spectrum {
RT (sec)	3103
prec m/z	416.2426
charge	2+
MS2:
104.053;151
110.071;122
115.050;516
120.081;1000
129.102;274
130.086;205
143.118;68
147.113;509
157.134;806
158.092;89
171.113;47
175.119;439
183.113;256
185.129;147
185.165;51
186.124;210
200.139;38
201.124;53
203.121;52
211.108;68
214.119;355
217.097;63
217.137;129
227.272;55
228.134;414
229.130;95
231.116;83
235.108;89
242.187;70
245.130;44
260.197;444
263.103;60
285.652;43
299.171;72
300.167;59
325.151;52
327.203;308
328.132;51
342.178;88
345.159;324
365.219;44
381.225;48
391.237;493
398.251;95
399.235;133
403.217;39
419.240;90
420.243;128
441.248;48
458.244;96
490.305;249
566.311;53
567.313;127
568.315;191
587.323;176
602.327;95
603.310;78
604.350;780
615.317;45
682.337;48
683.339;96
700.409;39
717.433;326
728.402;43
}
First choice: (carb)-ALNVMLK, probability 85%
Monoisotopic mass: 830.4684 Da | Precursor error: +2.7 ppm | Share of listed intensity explained: 48% | Backbone bonds with an ion: 6 of 6 | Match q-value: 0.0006 | Residues whose order the peaks leave open: none
Labelled peaks: imm M 104.053 | b1 115.050 | y1-H2O 129.102 | y1-NH3 130.086 | y1 147.113 | a2 200.139 | b2 228.134 | y2-H2O 242.187 | y2 260.197 | b3-NH3 325.151 | internal-LNV 327.203 | b3 342.178 | internal-NVM 345.159 | y3 391.237 | b4 441.248 | internal-LNVM 458.244 | y4 490.305 | y5-NH3 587.323 | y5 604.350 | y6-NH3 700.409 | y6 717.433

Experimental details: Protein digestion was performed with trypsin. Peptide fragmentation: HCD.